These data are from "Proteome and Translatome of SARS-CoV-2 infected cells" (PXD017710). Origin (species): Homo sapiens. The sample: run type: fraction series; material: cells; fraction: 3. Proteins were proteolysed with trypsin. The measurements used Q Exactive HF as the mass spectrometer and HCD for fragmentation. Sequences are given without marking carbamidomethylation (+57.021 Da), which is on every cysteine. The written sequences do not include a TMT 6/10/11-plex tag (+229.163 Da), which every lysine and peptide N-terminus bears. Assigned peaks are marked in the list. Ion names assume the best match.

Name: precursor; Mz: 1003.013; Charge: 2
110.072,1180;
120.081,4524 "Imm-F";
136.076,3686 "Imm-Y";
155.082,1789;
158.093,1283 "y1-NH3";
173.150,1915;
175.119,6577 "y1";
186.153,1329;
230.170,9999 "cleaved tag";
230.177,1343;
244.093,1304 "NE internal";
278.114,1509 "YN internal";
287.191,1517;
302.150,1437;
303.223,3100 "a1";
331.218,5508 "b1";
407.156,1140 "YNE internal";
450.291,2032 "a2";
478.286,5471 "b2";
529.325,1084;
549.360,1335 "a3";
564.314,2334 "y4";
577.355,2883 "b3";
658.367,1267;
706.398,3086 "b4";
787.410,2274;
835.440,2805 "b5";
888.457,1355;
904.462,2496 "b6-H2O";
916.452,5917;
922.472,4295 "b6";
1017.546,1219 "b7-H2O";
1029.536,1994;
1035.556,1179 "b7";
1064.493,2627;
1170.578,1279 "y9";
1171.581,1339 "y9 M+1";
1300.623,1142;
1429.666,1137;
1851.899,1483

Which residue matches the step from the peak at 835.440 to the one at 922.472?
Measured gap 87.032 versus residue mass 87.032: a match to serine (S).

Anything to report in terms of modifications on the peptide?
No, none.

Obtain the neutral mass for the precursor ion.
Neutral mass = 2 × (m/z − 1.00728) = 2004.011 Da.

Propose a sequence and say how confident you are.
TFVEESIYNEFLER [very strong]

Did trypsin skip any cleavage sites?
Missed sites: 0.

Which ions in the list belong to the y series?
y1, y4 and y9.

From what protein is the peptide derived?
Aldehyde dehydrogenase X, mitochondrial (ALDH1B1, P30837), residues 325 to 338.

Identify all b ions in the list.
b1, b2, b3, b4, b5, b6 and b7.